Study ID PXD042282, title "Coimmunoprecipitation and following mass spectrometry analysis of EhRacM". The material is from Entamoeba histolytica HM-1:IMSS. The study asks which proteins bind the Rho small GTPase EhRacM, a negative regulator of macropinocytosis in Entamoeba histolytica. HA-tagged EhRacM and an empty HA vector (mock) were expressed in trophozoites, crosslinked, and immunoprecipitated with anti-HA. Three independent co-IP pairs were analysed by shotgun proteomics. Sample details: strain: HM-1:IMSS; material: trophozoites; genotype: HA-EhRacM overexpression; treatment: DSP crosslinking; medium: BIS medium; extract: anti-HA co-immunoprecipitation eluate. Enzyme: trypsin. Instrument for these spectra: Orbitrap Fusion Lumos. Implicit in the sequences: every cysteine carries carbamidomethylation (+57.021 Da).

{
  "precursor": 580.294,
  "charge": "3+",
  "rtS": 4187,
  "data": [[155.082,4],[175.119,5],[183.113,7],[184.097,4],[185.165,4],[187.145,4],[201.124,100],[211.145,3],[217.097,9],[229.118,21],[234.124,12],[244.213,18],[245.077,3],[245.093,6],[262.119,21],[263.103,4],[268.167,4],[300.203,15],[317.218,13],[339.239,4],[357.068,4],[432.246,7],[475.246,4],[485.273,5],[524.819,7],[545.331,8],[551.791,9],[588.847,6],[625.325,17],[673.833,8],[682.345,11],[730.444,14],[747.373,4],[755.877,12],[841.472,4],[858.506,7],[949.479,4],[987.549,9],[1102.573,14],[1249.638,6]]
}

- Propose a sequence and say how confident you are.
  DLFNFDEQGKIDGIK
Est. probability: 0.99

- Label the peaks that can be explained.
  201.124 a(2)
262.119 int FN
229.118 b(2)
625.325 y(11)++
1102.573 y(10)
730.444 y(7)
317.218 y(3)
755.877 y(13)++
234.124 int FN-CO
682.345 y(12)++
987.549 y(9)
551.791 y(10)++
545.331 y(5)
673.833 y(12)-NH3++
432.246 y(4)
858.506 y(8)
1249.638 y(11)
485.273 y(9)-H2O++
841.472 y(8)-NH3
263.103 int FD
747.373 y(13)-NH3++
245.077 int DE

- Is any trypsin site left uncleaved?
  1, C-terminal to K10.

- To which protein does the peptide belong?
  Ikappab kinase complex-associated protein (EHI_151220, C4LSG5), residues 697 to 711.

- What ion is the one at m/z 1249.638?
  The annotation at m/z 1249.638 is y(11), which stands for the last 11 residues (FDEQGKIDGIK), charge 1+.